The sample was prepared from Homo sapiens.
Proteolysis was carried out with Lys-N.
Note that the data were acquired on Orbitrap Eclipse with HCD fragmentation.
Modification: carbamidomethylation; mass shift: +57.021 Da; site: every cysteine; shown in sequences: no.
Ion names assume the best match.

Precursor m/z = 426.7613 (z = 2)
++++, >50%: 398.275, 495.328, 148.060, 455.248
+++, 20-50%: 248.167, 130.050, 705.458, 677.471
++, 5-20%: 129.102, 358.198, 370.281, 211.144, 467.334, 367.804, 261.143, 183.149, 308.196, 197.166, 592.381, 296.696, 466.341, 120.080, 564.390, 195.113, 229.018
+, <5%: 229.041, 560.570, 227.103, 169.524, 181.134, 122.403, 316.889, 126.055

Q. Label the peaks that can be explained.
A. y1 +E at 148.060 | y2 +L at 261.143 | y3 +P at 358.198 | y4 +P at 455.248 | b4 at 398.275 | b5 +P at 495.328 | b5^2+ at 248.167 | b6 +P at 592.381 | b6^2+ at 296.696 | b7 +L at 705.458 | y1-H2O at 130.050 | b2-NH3 at 211.144 | a4 at 370.281 | a5 at 467.334 | a7 at 677.471 | int. PP at 195.113 | int. LPP at 308.196

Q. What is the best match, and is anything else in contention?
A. KVGLPPLE (prob. 99%)

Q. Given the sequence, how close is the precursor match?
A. With a calculated m/z of 426.7631, the error comes to -4.2 ppm.

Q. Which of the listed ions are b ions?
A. b4, b5, b6 and b7.

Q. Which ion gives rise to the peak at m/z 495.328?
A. What appears at m/z 495.328 is b5, namely the first 5 residues (KVGLP), charge 1+.

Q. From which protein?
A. Trifunctional enzyme subunit beta, mitochondrial (HADHB, P55084), residues 408 to 415.